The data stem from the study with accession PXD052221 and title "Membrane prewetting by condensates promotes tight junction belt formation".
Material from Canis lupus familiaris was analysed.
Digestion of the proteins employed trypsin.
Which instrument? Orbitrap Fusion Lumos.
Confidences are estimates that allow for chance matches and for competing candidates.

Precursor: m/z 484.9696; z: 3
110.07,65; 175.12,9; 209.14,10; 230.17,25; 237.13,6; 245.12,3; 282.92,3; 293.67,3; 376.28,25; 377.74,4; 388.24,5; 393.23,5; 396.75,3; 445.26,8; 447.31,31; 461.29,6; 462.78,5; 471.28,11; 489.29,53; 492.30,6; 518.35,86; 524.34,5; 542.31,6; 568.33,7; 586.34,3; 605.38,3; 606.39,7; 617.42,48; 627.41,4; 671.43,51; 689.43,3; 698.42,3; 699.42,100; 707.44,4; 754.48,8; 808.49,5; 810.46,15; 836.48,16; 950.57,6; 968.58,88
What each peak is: {"y1 +K(+229.16)": 376.28, "y2 +A": 447.31, "y3 +A": 518.35, "y4 +V": 617.42, "y5 +H": 754.48, "y5^2": 377.74, "b2 +(+229.16)-GT": 388.24, "b3 +T": 489.29, "b4 +P": 586.34, "b5 +L": 699.42, "b6 +H": 836.48, "b3-H2O": 471.28, "b4-H2O": 568.33, "a3": 461.29, "a5": 671.43, "a6": 808.49, "internal HV-CO": 209.14, "internal HV": 237.13, "imm(H)": 110.07, "whole tag": 230.17}
What it could be:
  (+229.16)-GTTPLHVAAK(+229.16) (prob. 0.99)
Modifications: a TMT 6/10/11-plex tag on the N-terminus and a TMT 6/10/11-plex tag on K10
Molecular formula: C60[13C]8H115N15[15N]2O17
Calculated mass: 1451.8866 Da
Precursor mass error: +0.3 ppm
Cleavages seen: 8 of 9
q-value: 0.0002
Protein: GIT ArfGAP 1 (GIT1, A0A8C0MXI9)
Measured neutral mass: 1451.887 Da
Residues the ladder does not order: G1-T2